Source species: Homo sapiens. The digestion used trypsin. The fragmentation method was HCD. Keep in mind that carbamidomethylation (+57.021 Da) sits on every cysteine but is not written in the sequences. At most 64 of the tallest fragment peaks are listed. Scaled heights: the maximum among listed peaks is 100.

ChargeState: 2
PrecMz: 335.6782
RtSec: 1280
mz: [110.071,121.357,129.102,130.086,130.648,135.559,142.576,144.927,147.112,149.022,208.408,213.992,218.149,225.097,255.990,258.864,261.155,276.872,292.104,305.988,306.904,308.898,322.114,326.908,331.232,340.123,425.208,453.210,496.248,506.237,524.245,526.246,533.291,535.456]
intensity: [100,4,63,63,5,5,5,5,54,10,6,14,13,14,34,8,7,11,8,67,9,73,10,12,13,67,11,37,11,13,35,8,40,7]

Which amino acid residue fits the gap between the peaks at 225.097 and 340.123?
The separation is 115.026, consistent with aspartate (D) at residue mass 115.027.

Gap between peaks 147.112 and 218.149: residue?
The match is alanine (A): gap 71.037, residue mass 71.037.

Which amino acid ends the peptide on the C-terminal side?
Lysine, i.e. K.

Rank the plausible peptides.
{"HSDLAK": "98%"}

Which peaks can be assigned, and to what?
147.112 y1, 218.149 y2, 331.232 y3, 533.291 y5, 225.097 b2, 340.123 b3, 453.210 b4, 524.245 b5, 129.102 y1-H2O, 130.086 y1-NH3, 322.114 b3-H2O, 506.237 b5-H2O, 496.248 a5, 110.071 Imm-H